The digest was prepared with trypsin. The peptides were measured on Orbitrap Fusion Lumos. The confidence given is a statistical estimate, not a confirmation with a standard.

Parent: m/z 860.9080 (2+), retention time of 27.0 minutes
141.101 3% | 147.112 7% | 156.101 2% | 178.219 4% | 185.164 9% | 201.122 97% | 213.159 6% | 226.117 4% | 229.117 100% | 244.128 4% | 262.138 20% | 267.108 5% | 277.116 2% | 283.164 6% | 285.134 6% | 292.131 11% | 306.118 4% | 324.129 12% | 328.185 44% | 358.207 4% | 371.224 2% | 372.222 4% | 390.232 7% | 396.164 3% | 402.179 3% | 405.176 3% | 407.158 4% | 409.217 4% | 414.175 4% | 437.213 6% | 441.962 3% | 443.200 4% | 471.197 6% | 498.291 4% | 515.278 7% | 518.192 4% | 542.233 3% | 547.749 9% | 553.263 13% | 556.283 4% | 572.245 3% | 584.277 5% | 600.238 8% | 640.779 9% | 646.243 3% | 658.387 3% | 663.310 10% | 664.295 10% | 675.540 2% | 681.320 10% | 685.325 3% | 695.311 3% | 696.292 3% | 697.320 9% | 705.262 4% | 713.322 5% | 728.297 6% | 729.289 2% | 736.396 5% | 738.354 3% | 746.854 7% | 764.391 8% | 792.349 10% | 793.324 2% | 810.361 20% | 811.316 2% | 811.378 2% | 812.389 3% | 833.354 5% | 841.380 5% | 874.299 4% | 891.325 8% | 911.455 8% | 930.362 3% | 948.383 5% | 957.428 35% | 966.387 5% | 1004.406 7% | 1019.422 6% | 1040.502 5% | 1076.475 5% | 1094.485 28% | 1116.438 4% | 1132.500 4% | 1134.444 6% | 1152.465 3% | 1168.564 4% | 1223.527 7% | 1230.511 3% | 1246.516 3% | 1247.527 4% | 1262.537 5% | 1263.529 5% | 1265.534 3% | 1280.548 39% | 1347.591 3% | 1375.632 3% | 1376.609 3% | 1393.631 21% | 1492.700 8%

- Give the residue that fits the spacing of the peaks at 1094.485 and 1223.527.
  The gap is 129.042, which matches glutamate (E), residue mass 129.043.

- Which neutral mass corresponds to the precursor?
  1719.801 Da; that is (m/z − 1.00728) times 2.

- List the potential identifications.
  DIVLGEHFEQM(+31.99)KDK
Conf.: high, 90%

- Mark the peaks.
  147.112 is y1, 262.138 is y2, 390.232 is y3, 553.263 is y4, 681.320 is y5, 810.361 is y6, 957.428 is y7, 1094.485 is y8, 547.749 is y8++, 1223.527 is y9, 1280.548 is y10, 640.779 is y10++, 1393.631 is y11, 697.320 is y11++, 1492.700 is y12, 746.854 is y12++, 229.117 is b2, 328.185 is b3, 498.291 is b5, 764.391 is b7, 911.455 is b8, 1040.502 is b9, 1168.564 is b10, 244.128 is y2-H2O, 372.222 is y3-H2O, 663.310 is y5-H2O, 664.295 is y5-NH3, 792.349 is y6-H2O, 1076.475 is y8-H2O, 1262.537 is y10-H2O, 1263.529 is y10-NH3, 1375.632 is y11-H2O, 1376.609 is y11-NH3, 201.122 is a2, 736.396 is a7, 185.164 is int(IV-CO), 213.159 is int(IV), 267.108 is int(EH), 277.116 is int(FE), 285.134 is int(HF), 292.131 is int(M(+31.99)K), 306.118 is int(GEH-H2O), 324.129 is int(GEH), 396.164 is int(EHF-H2O), 405.176 is int(FEQ), 407.158 is int(M(+31.99)KD), 414.175 is int(EHF), 437.213 is int(LGEH), 471.197 is int(GEHF), 542.233 is int(HFEQ)